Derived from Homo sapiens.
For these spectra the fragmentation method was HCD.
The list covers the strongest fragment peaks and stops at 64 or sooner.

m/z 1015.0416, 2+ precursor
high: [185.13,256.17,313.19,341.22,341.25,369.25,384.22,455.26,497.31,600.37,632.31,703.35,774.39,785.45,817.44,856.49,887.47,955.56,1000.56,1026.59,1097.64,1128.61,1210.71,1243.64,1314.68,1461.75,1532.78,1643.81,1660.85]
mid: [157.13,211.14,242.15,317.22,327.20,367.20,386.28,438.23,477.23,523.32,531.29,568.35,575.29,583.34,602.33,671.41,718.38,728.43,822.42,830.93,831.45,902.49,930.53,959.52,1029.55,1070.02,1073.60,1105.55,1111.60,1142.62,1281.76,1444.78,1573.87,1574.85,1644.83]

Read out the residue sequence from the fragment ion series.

The precursor sits at m/z 1015.0416 with charge 2+, so the neutral mass is 2028.069 Da.

y series, C-terminal end first, starting from the mass of water plus a proton (19.018):
y ion 438.23: +419.21 = a stretch of undetermined residues
y ion 575.29: +137.06 = H
y ion 632.31: +57.02 = G
y ion 703.35: +71.04 = A
y ion 774.39: +71.04 = A
y ion 887.47: +113.08 = L/I
y ion 1000.56: +113.09 = L/I
y ion 1128.61: +128.05 = Q
y ion 1243.64: +115.03 = D
y ion 1314.68: +71.04 = A
y ion 1461.75: +147.07 = F
y ion 1532.78: +71.03 = A
y ion 1660.85: +128.07 = Q
Between the last y ion and the whole peptide (MH+): 368.23 = a stretch of undetermined residues

Stepping through the b ions from the N-terminus, beginning from a proton (1.007):
b2 185.13: +184.12 = a gap that fits A + L/I (order open)
b3 256.17: +71.04 = A
b4 369.25: +113.08 = L/I
b5 497.31: +128.06 = Q
b6 568.35: +71.04 = A
b ion 1142.62: +574.27 = a stretch of undetermined residues

Together the steps give <gap 184.12>ALQAFADQLLAAGH<gap 419.21>, with each open stretch written as its mass. L is written for L/I.

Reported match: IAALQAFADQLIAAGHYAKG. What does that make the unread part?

IA weighs 184.121, for the gap of 184.12.
YAKG weighs 419.217, for the gap of 419.21.
Peptide mass: 2028.079 Da (calculated).

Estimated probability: 90%
Annotated peaks: 438.23 = y4, 575.29 = y5, 632.31 = y6, 703.35 = y7, 774.39 = y8, 887.47 = y9, 1000.56 = y10, 1128.61 = y11, 1243.64 = y12, 1314.68 = y13, 1461.75 = y14, 1532.78 = y15, 1660.85 = y16, 830.93 = y16++, 185.13 = b2, 256.17 = b3, 369.25 = b4, 497.31 = b5, 568.35 = b6, 1142.62 = b11, 1111.60 = y11-NH3, 1643.81 = y16-NH3, 822.42 = y16-NH3++, 157.13 = a2, 341.25 = a4, 242.15 = internal LQ, 313.19 = internal ALQ, 384.22 = internal AALQ